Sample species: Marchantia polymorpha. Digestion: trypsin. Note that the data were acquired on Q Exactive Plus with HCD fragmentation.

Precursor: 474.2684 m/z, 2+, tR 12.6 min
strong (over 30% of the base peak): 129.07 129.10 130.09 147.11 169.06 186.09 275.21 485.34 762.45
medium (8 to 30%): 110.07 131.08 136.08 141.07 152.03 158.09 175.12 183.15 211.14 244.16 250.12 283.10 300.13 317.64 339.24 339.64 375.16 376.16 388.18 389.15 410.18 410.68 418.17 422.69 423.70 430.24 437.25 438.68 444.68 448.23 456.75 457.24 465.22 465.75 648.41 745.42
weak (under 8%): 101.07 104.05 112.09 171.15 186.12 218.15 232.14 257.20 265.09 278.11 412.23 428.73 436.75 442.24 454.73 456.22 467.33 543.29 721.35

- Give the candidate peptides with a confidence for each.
  GQNYPIKK (confidence 0.99)

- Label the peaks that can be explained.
  101.07 imm. Q, 129.10 y1-H2O, 130.09 y1-NH3, 136.08 imm. Y, 147.11 y1, 158.09 a2, 169.06 b2-NH3, 183.15 internal-PI-CO, 186.09 b2, 211.14 internal-PI, 250.12 internal-NY-CO, 257.20 y2-H2O, 275.21 y2, 278.11 internal-NY, 283.10 b3-NH3, 300.13 b3, 339.24 internal-PIK, 375.16 internal-NYP, 437.25 y7-NH3++, 465.75 p-NH3++, 467.33 y4-H2O, 485.34 y4, 648.41 y5, 745.42 y6-NH3, 762.45 y6

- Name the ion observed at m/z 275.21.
  Ion: y2. m/z: 275.21. Corresponds to the last 2 residues (KK), charge 1+.

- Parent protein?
  Calreticulin (AXG93_2024s1070, A0A176VM46), residues 213 to 220; the same sequence is also encoded elsewhere (other genes: 1).

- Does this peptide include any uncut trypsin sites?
  1 missed, following K7.